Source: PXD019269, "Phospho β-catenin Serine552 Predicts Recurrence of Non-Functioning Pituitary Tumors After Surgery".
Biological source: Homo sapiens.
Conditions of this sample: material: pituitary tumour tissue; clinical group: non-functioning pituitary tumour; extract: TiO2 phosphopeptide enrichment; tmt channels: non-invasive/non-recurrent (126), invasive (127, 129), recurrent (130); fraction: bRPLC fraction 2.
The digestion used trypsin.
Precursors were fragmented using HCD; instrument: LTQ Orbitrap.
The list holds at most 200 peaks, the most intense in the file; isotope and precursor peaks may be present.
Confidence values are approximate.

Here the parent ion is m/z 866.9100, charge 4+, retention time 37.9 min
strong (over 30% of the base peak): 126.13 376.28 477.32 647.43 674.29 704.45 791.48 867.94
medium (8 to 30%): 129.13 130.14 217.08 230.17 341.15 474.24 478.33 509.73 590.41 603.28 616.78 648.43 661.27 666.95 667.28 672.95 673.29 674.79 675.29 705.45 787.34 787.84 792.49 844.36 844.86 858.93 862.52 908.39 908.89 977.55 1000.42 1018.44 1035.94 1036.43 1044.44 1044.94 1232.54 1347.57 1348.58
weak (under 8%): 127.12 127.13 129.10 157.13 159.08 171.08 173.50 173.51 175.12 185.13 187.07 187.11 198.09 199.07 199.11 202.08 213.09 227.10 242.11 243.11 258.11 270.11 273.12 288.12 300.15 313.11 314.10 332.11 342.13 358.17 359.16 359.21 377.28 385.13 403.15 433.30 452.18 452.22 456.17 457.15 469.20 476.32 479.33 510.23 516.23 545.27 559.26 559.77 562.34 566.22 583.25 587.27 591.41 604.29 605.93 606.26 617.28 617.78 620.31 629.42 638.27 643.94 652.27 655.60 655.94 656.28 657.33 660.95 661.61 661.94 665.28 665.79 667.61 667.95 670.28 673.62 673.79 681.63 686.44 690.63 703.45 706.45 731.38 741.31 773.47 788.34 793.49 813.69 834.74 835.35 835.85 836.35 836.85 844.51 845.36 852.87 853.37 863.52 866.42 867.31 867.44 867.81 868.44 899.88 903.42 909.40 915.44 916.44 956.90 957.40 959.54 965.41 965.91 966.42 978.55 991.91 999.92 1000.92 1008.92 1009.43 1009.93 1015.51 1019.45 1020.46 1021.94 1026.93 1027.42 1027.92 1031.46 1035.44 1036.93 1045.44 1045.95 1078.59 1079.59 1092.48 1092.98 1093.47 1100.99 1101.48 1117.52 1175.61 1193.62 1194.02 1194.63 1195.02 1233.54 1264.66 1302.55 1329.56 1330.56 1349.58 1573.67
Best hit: EDEK(tmt)GDDVDDPENQNSALADTDASGGLTK(tmt) (confident)
PTMs: a TMT 6/10/11-plex tag on K4 and a TMT 6/10/11-plex tag on K29
Mass error: -0.2 ppm
Matched intensity: 76%
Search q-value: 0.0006
Stretches of unproven order: E1-K4, G5-D6, P11-E12
Labelled peaks:
  376.28 y1
  477.32 y2
  590.41 y3
  647.43 y4
  704.45 y5
  791.48 y6
  862.52 y7
  977.55 y8
  1078.59 y9
  1193.62 y10
  1264.66 y11
  731.38 b4
  903.42 b6
  452.22 b6^2
  1018.44 b7
  509.73 b7^2
  1117.52 b8
  559.26 b8^2
  1232.54 b9
  616.78 b9^2
  1347.57 b10
  674.29 b10^2
  1573.67 b12
  787.34 b12^2
  844.36 b13^2
  908.39 b14^2
  965.41 b15^2
  1008.92 b16^2
  1044.44 b17^2
  1100.99 b18^2
  1194.02 b20^2
  629.42 y4-H2O
  686.44 y5-H2O
  773.47 y6-H2O
  844.51 y7-H2O
  959.54 y8-H2O
  1175.61 y10-H2O
  1329.56 b10-H2O
  665.28 b10-H2O^2
  835.35 b13-H2O^2
  835.85 b13-NH3^2
  899.88 b14-NH3^2
  956.90 b15-NH3^2
  999.92 b16-H2O^2
  1000.42 b16-NH3^2
  1035.44 b17-H2O^2
  1035.94 b17-NH3^2
  1092.48 b18-NH3^2
  217.08 a2
  157.13 int(AL-CO)
  159.08 int(SA)
  185.13 int(AL)
  187.07 int(AD)
  199.11 int(PE-CO)
  202.08 int(NS)
  213.09 int(DP)
  227.10 int(PE)
  243.11 int(NQ)
  270.11 int(ADT-H2O)
  273.12 int(NSA)
  288.12 int(ADT)
  300.15 int(LAD)
  314.10 int(DTD-H2O)
  332.11 int(DTD)
  341.15 int(PEN)
  342.13 int(DPE)
  403.15 int(ADTD)
  456.17 int(DPEN)
  469.20 int(PENQ)
  583.25 int(PENQN)
  670.28 int(PENQNS)
  230.17 cleaved tag
  126.13 reporter ion
  127.12 reporter ion
  127.13 reporter ion
  129.13 reporter ion
  130.14 reporter ion
  377.28 y1 M+1
  478.33 y2 M+1
  479.33 y2 M+2
  510.23 b7^2 M+1
  559.77 b8^2 M+1
  591.41 y3 M+1
  617.28 b9^2 M+1
  617.78 b9^2 M+2
  648.43 y4 M+1
  665.79 b10-H2O^2 M+1
  674.79 b10^2 M+1
  675.29 b10^2 M+2
  705.45 y5 M+1
  706.45 y5 M+2
  787.84 b12^2 M+1
  788.34 b12^2 M+2
  792.49 y6 M+1
  793.49 y6 M+2
  836.35 b13-NH3^2 M+1
  836.85 b13-NH3^2 M+2
  844.86 b13^2 M+1
  845.36 b13^2 M+2
  863.52 y7 M+1
  908.89 b14^2 M+1
  909.40 b14^2 M+2
  957.40 b15-NH3^2 M+1
  965.91 b15^2 M+1
  978.55 y8 M+1
  1000.92 b16-NH3^2 M+1
  1019.45 b7 M+1
  1020.46 b7 M+2
  1036.43 b17-NH3^2 M+1
  1036.93 b17-NH3^2 M+2
  1044.94 b17^2 M+1
  1045.44 b17^2 M+2
  1045.95 b17^2 M+3
  1079.59 y9 M+1
  1092.98 b18-NH3^2 M+1
  1093.47 b18-NH3^2 M+2
  1101.48 b18^2 M+1
  1233.54 b9 M+1
  1330.56 b10-H2O M+1
  1348.58 b10 M+1
  1349.58 b10 M+2